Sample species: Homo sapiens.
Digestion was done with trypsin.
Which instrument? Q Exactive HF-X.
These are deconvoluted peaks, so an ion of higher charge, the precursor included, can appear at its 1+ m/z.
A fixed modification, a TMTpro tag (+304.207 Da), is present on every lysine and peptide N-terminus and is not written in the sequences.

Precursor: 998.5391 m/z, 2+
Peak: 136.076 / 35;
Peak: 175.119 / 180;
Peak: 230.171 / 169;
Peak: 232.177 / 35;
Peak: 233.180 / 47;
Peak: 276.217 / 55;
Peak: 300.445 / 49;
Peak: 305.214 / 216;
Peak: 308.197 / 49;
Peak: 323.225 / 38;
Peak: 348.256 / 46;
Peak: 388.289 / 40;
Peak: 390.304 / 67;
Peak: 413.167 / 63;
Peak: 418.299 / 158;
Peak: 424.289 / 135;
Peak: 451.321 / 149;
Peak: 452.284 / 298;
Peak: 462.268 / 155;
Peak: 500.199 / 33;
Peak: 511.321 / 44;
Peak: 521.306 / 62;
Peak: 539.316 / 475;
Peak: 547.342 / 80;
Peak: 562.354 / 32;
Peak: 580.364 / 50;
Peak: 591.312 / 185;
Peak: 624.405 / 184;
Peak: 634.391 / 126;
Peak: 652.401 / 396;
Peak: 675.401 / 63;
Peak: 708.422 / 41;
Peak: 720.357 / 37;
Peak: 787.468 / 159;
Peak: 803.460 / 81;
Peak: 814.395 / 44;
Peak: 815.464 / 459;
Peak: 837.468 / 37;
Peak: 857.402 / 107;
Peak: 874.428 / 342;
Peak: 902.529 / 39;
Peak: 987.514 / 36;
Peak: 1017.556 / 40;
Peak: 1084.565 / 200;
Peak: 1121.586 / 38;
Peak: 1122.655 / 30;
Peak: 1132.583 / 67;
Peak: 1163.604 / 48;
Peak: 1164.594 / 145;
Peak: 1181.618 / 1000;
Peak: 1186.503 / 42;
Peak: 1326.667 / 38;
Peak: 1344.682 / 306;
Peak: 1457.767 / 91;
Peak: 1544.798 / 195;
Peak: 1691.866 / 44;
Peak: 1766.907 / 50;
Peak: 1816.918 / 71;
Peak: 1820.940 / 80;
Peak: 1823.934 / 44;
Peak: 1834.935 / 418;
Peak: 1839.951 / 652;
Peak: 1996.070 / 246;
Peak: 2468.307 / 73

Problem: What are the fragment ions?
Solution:
  175.12 y1 +R
  462.27 y4 +SSL
  591.31 y5 +E
  720.36 y6 +E
  874.43 y8 +PG
  987.51 y9 +I
  1084.57 y10 +P
  1181.62 y11 +P
  1344.68 y12 +Y
  1457.77 y13 +I
  1544.80 y14 +S
  452.28 b1 +F
  539.32 b2 +S
  652.40 b3 +I
  815.46 b4 +Y
  1122.66 b7 +PPI
  857.40 y8-NH3
  1163.60 y11-H2O
  1164.59 y11-NH3
  1326.67 y12-H2O
  521.31 b2-H2O
  634.39 b3-H2O
  424.29 a1
  511.32 a2
  624.41 a3
  787.47 a4
  1996.07 prec
  308.20 internal PPI
  413.17 internal PGEE
  500.20 internal PGEES
  136.08 immonium Y
  305.21 tag ion

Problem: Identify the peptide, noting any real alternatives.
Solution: FSIYPPIPGEESSLR - 99%

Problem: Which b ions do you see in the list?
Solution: b1, b2, b3, b4 and b7.

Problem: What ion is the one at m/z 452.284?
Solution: m/z 452.284 is labelled b1, which refers to the first residue (F), charge 1+.

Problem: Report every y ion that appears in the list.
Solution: y1, y4, y5, y6, y8, y9, y10, y11, y12, y13 and y14.